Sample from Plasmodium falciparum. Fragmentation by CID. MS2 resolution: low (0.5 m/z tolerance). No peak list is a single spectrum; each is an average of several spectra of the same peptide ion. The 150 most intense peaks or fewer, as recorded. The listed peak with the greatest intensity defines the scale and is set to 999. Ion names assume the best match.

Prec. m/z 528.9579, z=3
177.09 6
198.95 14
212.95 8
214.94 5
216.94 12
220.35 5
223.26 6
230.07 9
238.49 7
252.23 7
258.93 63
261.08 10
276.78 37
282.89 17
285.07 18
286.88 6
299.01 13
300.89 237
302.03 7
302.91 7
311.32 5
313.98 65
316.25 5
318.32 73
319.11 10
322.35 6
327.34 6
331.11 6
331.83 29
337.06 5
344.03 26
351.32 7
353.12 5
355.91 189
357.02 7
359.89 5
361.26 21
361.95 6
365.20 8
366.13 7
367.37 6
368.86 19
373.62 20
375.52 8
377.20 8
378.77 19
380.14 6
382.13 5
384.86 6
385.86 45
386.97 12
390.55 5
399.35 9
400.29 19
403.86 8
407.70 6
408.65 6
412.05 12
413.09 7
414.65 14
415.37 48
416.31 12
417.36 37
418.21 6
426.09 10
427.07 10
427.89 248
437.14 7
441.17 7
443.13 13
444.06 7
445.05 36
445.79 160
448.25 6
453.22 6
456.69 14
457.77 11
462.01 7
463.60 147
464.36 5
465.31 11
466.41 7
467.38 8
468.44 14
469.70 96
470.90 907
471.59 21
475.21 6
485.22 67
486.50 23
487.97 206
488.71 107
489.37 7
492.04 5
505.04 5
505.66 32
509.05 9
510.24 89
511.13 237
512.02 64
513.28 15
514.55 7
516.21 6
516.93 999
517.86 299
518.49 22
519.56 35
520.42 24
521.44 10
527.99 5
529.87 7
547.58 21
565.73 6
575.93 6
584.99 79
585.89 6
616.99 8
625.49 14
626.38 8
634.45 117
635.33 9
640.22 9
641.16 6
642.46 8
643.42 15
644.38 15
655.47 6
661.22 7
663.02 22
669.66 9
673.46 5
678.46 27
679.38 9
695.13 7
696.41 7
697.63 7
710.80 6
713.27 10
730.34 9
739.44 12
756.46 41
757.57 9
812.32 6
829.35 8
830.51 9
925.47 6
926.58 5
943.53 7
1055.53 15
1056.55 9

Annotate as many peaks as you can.
318.32 = y3 +GNK; 417.36 = y4 +V; 756.46 = y7 +ILL; 678.46 = y13 2+; 415.37 = b8 2+; 584.99 = b11 2+ +ILL; 663.02 = b13 2+ +VG; 418.21 = y4 iso1; 757.57 = y7 iso1

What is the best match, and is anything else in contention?
DNADSNIVILLVGNK
Confidence: 99%

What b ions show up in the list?
b8, b11 and b13.

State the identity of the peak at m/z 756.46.
m/z 756.46 is y7: the last 7 residues (ILLVGNK), charge 1+.

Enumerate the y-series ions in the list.
y3, y4, y7 and y13.